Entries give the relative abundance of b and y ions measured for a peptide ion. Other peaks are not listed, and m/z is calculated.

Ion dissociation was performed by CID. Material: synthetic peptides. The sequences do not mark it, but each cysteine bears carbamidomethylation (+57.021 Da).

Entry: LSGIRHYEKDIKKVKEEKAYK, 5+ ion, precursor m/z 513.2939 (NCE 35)
147.113,"1" = y1
191.110,"1" = y3++
201.123,"5" = b2
222.134,"1" = b6+++
255.158,"1" = y4++
258.145,"1" = b3
264.169,"1" = b5++
299.168,"1" = y7+++
319.679,"8" = y5++
332.698,"2" = b6++
362.201,"1" = b9+++
371.229,"1" = b4
374.889,"5" = y9+++
381.213,"3" = y3
384.200,"1" = y6++
400.544,"2" = b10+++
414.230,"2" = b7++
417.587,"2" = y10+++
448.248,"1" = y7++
478.751,"2" = b8++
480.937,"9" = b12+++
497.782,"6" = y8++
523.635,"3" = b13+++
527.330,"1" = b5
536.322,"4" = y13+++
542.799,"8" = b9++
556.658,"1" = b14+++
561.830,"18" = y9++
579.337,"3" = y14+++
600.312,"100" = b10++
625.877,"8" = y10++
633.691,"5" = y15+++
638.351,"2" = y5
656.854,"3" = b11++
664.389,"6" = b6
679.377,"2" = y16+++
682.419,"3" = y11++
685.385,"3" = b17+++
720.902,"3" = b12++
728.083,"3" = b18+++
731.411,"3" = y17+++
739.932,"9" = y12++
751.762,"1" = b19+++
767.393,"3" = y6
769.106,"12" = y18+++
784.949,"1" = b13++
788.113,"1" = y19+++
803.980,"2" = y13++
806.116,"1" = b20+++
827.452,"1" = b7
834.483,"1" = b14++
868.501,"1" = y14++
895.488,"1" = y7
898.531,"1" = b15++
950.033,"1" = y15++
956.495,"2" = b8
994.557,"1" = y8
1027.573,"1" = b17++
1084.590,"1" = b9
1096.613,"1" = y17++
1122.652,"1" = y9
1199.617,"1" = b10

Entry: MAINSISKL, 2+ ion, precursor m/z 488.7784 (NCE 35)
203.085,"57" = b2
260.197,"18" = y2
274.176,"1" = y5++
316.169,"31" = b3
331.198,"1" = y6++
347.229,"32" = y3
387.740,"20" = y7++
423.231,"71" = b8++
423.258,"71" = y8++
430.212,"16" = b4
460.313,"36" = y4
517.244,"12" = b5
547.345,"31" = y5
630.328,"29" = b6
661.388,"97" = y6
717.360,"28" = b7
774.472,"100" = y7
845.455,"95" = b8
845.509,"95" = y8

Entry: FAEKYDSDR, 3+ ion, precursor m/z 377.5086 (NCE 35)
175.119,"6" = y1
189.093,"1" = y3++
219.113,"20" = b2
238.629,"1" = b4++
246.606,"1" = y4++
290.146,"1" = y2
320.160,"1" = b5++
328.138,"2" = y5++
348.155,"1" = b3
377.178,"1" = y3
377.674,"1" = b6++
392.185,"7" = y6++
421.190,"1" = b7++
456.707,"100" = y7++
476.250,"1" = b4
478.703,"1" = b8++
492.205,"80" = y4
492.225,"80" = y8++
639.314,"1" = b5
655.268,"7" = y5
754.341,"1" = b6
783.363,"1" = y6
841.373,"1" = b7
912.406,"1" = y7

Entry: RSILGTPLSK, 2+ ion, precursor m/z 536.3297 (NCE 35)
234.145,"21" = y2
244.140,"1" = b2
273.168,"1" = y5++
301.679,"1" = y6++
314.692,"1" = b6++
347.229,"2" = y3
357.224,"3" = b3
358.221,"1" = y7++
363.219,"2" = b7++
414.763,"1" = y8++
419.761,"1" = b8++
444.282,"31" = y4
458.279,"1" = y9++
463.277,"3" = b9++
470.309,"8" = b4
527.330,"100" = b5
545.329,"2" = y5
602.351,"6" = y6
628.378,"50" = b6
715.435,"3" = y7
725.430,"1" = b7
828.519,"1" = y8
838.515,"50" = b8
915.551,"6" = y9
925.547,"25" = b9

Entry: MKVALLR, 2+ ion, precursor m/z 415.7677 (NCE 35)
175.119,"2" = y1
236.666,"1" = y4++
260.143,"29" = b2
272.170,"1" = b5++
286.200,"1" = y5++
288.203,"3" = y2
350.247,"9" = y6++
359.211,"16" = b3
401.287,"6" = y3
430.248,"2" = b4
472.324,"36" = y4
543.332,"2" = b5
571.393,"100" = y5
656.416,"2" = b6
699.488,"8" = y6

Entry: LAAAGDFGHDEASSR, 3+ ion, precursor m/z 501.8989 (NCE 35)
185.128,"27" = b2
210.614,"1" = y4++
256.166,"16" = b3
262.151,"1" = y2
275.135,"1" = y5++
327.203,"11" = b4
349.183,"1" = y3
384.224,"1" = b5
420.220,"3" = y4
420.704,"3" = b9++
429.689,"3" = y8++
478.217,"1" = b10++
499.251,"1" = b6
503.223,"1" = y9++
542.738,"1" = b11++
549.263,"3" = y5
560.736,"6" = y10++
589.247,"58" = y11++
624.766,"39" = y12++
646.320,"1" = b7
660.284,"100" = y13++
664.290,"4" = y6
665.289,"1" = b14++
695.803,"42" = y14++
703.341,"1" = b8
801.349,"1" = y7
840.400,"1" = b9
858.370,"1" = y8
1005.438,"1" = y9
1084.469,"1" = b11
1120.465,"1" = y10
1155.506,"1" = b12
1177.487,"1" = y11
1248.524,"1" = y12